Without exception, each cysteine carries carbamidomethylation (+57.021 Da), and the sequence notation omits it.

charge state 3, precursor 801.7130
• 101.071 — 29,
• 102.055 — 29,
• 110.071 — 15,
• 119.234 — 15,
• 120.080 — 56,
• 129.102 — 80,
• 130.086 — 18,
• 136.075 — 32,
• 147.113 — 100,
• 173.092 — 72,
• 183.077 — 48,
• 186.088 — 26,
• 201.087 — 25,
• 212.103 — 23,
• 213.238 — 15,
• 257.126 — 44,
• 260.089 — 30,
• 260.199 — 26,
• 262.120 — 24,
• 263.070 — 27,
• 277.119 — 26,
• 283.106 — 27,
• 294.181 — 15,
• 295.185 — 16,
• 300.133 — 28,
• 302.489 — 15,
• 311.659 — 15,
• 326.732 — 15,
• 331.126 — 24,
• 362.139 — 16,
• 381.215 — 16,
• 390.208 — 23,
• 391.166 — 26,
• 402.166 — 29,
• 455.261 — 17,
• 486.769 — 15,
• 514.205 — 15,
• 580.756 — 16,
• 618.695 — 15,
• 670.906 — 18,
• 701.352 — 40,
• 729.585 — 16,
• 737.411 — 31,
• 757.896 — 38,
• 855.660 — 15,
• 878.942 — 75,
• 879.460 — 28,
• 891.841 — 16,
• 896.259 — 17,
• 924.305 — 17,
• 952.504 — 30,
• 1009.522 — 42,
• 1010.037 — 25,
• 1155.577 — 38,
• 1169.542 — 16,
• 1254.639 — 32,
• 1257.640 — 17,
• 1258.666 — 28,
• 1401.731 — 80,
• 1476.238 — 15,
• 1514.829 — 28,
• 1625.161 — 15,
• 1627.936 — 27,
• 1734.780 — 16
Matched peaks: y(1) +K at 147.113, y(2) +F at 294.181, y(3) +S at 381.215, y(15)^2+ at 878.942, b(2) +EA at 201.087, y(1)-H2O at 129.102, y(1)-NH3 at 130.086, b(2)-H2O at 183.077, a(1) at 102.055, a(2) at 173.092, internal AGQ at 257.126, internal GQN at 300.133, Imm-Q at 101.071, Imm-F at 120.080
Rank 1: EAGQNFEIIFVSADRSEESFK (90%)
PTMs: none; Chemical formula: C106H159N27O37; Precursor error: -9.1 ppm; Intensity explained: 35%; Bond coverage: 5 of 20; Taxon: Homo sapiens; Order not shown by the fragments: E1-A2, G3-F6, E7-E18

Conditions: Source species: Homo sapiens. Digestion of the proteins employed trypsin. The spectra were recorded with HCD fragmentation.